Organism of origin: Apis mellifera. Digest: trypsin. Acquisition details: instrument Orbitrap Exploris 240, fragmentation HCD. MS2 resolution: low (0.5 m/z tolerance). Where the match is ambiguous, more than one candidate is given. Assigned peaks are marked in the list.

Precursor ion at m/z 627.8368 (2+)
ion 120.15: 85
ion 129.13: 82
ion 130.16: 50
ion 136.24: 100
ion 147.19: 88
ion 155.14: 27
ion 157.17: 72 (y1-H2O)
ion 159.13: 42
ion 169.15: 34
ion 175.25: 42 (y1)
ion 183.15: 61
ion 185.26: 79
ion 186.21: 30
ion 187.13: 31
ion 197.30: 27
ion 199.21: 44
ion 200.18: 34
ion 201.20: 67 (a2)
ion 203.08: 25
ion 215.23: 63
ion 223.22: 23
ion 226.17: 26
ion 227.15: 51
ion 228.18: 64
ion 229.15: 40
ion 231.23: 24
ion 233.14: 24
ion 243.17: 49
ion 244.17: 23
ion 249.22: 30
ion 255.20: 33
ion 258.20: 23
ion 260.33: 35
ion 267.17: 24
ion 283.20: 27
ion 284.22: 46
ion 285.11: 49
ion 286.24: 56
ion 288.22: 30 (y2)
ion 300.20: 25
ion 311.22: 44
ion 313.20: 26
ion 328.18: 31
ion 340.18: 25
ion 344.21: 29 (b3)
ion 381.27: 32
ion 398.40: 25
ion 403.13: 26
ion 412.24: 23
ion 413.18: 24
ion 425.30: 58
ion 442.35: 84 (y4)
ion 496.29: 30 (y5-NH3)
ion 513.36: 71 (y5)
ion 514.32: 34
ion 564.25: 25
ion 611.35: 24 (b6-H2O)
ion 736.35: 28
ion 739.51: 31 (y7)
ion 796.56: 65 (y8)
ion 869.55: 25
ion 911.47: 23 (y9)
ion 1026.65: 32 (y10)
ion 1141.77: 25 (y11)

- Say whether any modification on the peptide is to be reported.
  No.

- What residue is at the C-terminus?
  It is arginine (R).

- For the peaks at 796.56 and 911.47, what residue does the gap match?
  Gap: 114.91 | Match: aspartate (D) | Residue mass: 115.03

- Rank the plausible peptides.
  LDDDGIIAPGIR
Confidence: almost certain, 99%